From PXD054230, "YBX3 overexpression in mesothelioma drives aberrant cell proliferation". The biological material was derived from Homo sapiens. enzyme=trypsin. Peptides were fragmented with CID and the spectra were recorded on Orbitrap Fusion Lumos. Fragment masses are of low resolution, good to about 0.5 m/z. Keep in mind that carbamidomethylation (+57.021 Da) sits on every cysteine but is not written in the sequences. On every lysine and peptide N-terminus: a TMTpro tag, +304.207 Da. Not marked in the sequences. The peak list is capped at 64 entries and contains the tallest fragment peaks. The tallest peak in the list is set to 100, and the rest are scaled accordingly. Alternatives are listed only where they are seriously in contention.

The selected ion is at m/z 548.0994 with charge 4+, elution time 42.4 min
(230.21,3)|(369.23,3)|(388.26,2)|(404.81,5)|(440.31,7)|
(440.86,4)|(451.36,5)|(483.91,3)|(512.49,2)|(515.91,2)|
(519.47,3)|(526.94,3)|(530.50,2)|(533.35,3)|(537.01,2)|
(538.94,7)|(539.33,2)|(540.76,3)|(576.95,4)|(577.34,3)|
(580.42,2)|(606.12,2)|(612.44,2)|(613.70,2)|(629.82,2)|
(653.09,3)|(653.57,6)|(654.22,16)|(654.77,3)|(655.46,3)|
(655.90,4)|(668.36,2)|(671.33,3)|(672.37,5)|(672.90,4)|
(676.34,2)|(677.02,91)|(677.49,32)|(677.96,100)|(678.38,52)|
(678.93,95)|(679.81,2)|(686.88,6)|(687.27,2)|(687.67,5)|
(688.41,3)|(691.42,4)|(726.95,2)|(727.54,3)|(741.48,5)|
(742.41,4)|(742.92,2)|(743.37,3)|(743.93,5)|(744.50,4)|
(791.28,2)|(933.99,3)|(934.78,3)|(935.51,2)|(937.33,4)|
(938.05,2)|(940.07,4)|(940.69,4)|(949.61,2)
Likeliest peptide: KAASGEGKPK - 0.90
PTMs: only the fixed ones
Theoretical neutral mass: 2188.3686 Da
Mass error: -0.0 ppm
Explained intensity: 3%
Cleavages seen: 4 of 9
Protein's organism: Homo sapiens
Precursor neutral mass: 2188.368 Da
Peak annotations:
451.36 → y1+
655.90 → y7++
691.42 → y8++
726.95 → y9++